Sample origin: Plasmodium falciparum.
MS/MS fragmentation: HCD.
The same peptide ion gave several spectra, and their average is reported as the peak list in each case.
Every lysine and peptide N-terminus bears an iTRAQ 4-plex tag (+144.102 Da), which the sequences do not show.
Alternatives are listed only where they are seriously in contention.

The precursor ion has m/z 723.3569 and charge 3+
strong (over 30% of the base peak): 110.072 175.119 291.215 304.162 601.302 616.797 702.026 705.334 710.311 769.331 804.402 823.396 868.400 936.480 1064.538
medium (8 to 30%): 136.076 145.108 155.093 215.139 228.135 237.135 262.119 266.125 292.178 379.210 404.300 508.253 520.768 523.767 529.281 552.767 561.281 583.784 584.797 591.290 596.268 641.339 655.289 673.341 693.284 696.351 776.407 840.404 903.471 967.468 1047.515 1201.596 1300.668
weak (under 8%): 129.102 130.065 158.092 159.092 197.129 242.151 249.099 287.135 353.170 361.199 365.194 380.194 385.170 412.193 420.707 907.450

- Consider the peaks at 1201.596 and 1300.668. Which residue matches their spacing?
  The two peaks differ by 99.072; this matches valine (V), residue mass 99.068.

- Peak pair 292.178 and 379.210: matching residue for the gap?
  Observed 87.032, residue mass 87.032, matched to serine (S).

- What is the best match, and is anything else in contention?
  FSEM(+15.99)NVVHQILNYEER
Certainty: 99%

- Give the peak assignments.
  110.072	H immonium
136.076	Y immonium
145.108	intact tag
158.092	y1-NH3
175.119	y1
228.135	internal-LN
237.135	internal-VH
242.151	internal-QI
266.125	internal-HQ
287.135	y2-NH3
292.178	b1
304.162	y2
361.199	b2-H2O
365.194	internal-VHQ
379.210	b2
508.253	b3
523.767	y8-H2O++
552.767	b8++
591.290	b4-CH4SO
596.268	y4
601.302	y9++
616.797	b9++
655.289	b4
673.341	b10++
693.284	y5-NH3
702.026	precursor-CH4SO+++
705.334	b5-CH4SO
710.311	y5
769.331	b5
804.402	b6-CH4SO
823.396	y6
840.404	a6
868.400	b6
903.471	b7-CH4SO
936.480	y7
967.468	b7
1047.515	y8-NH3
1064.538	y8
1201.596	y9
1300.668	y10